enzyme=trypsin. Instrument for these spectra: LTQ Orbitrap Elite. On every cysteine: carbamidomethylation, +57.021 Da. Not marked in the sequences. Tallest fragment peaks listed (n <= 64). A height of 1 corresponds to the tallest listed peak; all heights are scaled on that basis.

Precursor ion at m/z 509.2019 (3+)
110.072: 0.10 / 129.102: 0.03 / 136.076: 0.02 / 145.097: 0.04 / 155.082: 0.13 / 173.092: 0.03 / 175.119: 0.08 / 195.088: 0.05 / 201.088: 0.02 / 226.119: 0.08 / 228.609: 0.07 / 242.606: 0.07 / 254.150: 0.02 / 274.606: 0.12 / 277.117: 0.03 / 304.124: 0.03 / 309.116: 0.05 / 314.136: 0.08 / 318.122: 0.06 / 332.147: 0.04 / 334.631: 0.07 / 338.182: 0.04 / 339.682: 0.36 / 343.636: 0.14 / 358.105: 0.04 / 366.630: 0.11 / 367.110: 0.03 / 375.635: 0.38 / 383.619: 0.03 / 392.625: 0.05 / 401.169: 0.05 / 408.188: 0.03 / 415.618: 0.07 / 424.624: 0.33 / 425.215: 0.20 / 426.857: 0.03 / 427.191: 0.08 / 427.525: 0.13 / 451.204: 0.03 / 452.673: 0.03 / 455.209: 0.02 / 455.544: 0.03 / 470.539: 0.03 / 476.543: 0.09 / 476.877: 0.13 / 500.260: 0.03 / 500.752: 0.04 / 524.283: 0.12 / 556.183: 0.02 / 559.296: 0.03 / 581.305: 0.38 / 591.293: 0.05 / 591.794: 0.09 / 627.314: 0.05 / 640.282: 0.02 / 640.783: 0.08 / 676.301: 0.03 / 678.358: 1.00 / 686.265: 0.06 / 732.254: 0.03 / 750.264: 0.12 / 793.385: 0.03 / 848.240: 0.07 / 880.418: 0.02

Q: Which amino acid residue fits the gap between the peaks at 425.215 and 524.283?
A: A residue mass of 99.068, that of valine (V), matches the observed gap of 99.068.

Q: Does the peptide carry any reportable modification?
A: Yep: phosphorylation on S4 and oxidation on M5.

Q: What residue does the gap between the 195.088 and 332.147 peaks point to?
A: The match is histidine (H): gap 137.059, residue mass 137.059.

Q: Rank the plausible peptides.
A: HGHS[+79.9663]M[+15.9949]SDPGVSYR
Probability correct: 0.99
Also possible: nothing close

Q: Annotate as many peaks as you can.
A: 110.072 [immonium H], 136.076 [immonium Y], 155.082 [int. PG], 175.119 [y1], 195.088 [b2], 201.088 [b4-H3PO4++], 254.150 [int. PGV], 274.606 [b5-H3PO4++], 314.136 [b3-H2O], 318.122 [b6-H3PO4++], 332.147 [b3], 338.182 [y2], 339.682 [y6++], 358.105 [b6-H2O++], 367.110 [b6++], 375.635 [b7-H3PO4++], 401.169 [b4-H3PO4], 408.188 [y3-NH3], 415.618 [b7-H2O++], 424.624 [b7++], 425.215 [y3], 452.673 [b9-H3PO4++], 476.543 [precursor-H3PO4+++], 476.877 [precursor-H3PO4+++ iso1], 524.283 [y4], 581.305 [y5], 678.358 [y6], 750.264 [b7-H3PO4], 793.385 [y7], 848.240 [b7], 880.418 [y8]

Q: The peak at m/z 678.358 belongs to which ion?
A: It is y6 at m/z 678.358: the last 6 residues (PGVSYR), charge 1+.

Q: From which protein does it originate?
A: Pyruvate dehydrogenase E1 component subunit alpha, somatic form, mitochondrial (Pdha1, P35486), residues 290 to 302.

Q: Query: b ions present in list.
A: b2, b3, b6 and b7.

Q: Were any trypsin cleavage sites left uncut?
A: None were missed.